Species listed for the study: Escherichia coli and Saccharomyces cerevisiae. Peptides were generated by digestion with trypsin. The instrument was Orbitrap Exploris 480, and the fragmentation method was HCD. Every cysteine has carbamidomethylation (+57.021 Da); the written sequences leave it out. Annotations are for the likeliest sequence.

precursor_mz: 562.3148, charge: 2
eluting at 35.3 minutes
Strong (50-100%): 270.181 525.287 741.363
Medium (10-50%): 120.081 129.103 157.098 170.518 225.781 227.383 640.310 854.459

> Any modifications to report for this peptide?
No, none to report.

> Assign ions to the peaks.
525.287 is y4, 640.310 is y5, 741.363 is y6, 854.459 is y7, 157.098 is b2, 270.181 is b3, 129.103 is a2

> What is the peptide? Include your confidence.
GVLITDHNVR
Confidence: very high